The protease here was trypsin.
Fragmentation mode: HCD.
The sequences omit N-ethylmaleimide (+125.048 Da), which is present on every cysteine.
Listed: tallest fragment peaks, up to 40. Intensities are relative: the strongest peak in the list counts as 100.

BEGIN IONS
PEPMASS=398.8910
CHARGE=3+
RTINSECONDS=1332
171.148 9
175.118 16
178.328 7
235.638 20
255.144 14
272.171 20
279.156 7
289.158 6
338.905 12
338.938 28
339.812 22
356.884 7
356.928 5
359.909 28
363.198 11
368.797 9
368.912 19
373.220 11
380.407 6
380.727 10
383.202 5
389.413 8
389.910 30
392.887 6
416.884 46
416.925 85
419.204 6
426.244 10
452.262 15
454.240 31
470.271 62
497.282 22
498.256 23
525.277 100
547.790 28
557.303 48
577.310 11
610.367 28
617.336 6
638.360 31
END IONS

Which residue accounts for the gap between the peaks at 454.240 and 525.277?
The difference is 71.037, which corresponds to alanine (A), residue mass 71.037.

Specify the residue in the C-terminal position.
R (arginine).

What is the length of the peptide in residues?
The peptide has 11 residues.

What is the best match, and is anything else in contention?
RPAEAISPTPR, probability 0.99

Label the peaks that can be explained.
* 175.118 = y1
* 272.171 = y2
* 373.220 = y3
* 470.271 = y4
* 235.638 = y4^2
* 557.303 = y5
* 279.156 = y5^2
* 454.240 = b4
* 525.277 = b5
* 638.360 = b6
* 363.198 = b7^2
* 255.144 = y2-NH3
* 452.262 = y4-H2O
* 426.244 = a4
* 497.282 = a5
* 610.367 = a6
* 392.887 = precursor-H2O^3